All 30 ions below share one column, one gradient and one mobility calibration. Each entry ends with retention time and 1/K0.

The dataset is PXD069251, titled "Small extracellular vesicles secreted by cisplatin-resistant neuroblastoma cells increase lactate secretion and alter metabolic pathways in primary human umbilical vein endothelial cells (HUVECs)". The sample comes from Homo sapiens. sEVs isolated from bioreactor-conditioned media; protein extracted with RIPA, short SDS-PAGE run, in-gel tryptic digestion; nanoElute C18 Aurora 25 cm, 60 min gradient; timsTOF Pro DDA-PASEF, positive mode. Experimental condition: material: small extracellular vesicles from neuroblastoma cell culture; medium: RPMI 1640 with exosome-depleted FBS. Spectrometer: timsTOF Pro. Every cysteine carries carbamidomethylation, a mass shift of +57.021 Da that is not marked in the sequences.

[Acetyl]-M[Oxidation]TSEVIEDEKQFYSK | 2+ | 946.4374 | 32.0 min | 1.204
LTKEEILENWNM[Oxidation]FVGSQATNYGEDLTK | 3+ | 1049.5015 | 47.4 min | 1.059
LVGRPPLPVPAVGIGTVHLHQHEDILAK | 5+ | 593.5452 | 34.8 min | 0.920
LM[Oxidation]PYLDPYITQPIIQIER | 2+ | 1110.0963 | 51.1 min | 1.241
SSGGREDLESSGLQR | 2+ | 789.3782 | 12.6 min | 1.037
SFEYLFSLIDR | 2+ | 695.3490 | 56.0 min | 0.988
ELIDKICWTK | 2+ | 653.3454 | 29.7 min | 0.951
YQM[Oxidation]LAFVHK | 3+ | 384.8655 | 19.5 min | 0.716
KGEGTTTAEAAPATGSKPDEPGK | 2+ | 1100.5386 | 9.8 min | 1.174
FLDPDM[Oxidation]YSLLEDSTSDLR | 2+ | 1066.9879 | 46.5 min | 1.221
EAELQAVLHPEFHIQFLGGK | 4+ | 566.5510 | 45.1 min | 0.882
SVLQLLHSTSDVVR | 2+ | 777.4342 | 35.5 min | 1.092
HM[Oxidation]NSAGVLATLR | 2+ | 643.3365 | 19.4 min | 0.962
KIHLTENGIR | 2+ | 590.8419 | 12.0 min | 0.919
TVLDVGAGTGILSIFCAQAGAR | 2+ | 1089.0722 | 55.9 min | 1.373
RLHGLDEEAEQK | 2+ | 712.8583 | 10.0 min | 1.011
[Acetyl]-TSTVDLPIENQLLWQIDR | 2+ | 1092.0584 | 57.5 min | 1.199
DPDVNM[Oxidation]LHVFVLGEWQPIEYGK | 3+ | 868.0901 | 51.7 min | 0.971
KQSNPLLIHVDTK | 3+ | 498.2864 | 19.4 min | 0.821
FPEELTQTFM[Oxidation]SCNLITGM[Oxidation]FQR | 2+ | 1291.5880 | 48.5 min | 1.315
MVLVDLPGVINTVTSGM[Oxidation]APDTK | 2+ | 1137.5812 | 53.1 min | 1.251
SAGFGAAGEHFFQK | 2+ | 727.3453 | 25.9 min | 1.056
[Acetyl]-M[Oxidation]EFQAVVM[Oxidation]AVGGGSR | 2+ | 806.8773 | 48.1 min | 1.101
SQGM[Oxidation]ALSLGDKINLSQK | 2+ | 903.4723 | 27.1 min | 1.140
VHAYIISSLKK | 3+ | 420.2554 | 17.1 min | 0.750
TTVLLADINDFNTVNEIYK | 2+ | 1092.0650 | 50.4 min | 1.221
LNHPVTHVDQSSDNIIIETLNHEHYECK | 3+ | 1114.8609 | 30.4 min | 1.157
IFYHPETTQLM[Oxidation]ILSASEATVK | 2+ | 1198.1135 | 38.6 min | 1.313
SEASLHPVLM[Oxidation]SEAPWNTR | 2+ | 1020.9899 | 30.4 min | 1.165
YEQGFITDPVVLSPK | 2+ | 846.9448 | 40.4 min | 1.112